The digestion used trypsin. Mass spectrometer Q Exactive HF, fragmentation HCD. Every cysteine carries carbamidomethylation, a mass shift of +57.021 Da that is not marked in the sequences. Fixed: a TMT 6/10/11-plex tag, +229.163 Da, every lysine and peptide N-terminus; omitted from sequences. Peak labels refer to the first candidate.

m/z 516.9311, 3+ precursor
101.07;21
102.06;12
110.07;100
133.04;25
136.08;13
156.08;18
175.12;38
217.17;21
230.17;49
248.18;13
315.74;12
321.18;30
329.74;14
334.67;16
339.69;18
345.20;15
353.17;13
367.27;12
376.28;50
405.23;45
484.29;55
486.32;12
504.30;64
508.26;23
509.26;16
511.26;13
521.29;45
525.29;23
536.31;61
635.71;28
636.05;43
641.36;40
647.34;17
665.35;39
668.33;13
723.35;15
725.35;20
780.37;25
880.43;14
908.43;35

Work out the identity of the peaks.
immonium H at 110.07; y4 at 504.30; whole tag at 230.17; y3 at 405.23; y5 at 641.36; y1 at 175.12; b6 at 908.43; y5^2 at 321.18; b5 at 780.37; b2 at 508.26; immonium Q at 101.07; b1 at 345.20; b4 at 723.35; a6 at 880.43; immonium Y at 136.08; p-17^3 at 511.26

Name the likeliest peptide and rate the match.
DYQSGQHVMVR
P(correct): 99%

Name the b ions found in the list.
b1, b2, b4, b5 and b6.

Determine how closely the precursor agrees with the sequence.
m/z calculated: 516.9312. Resulting error: -0.2 ppm.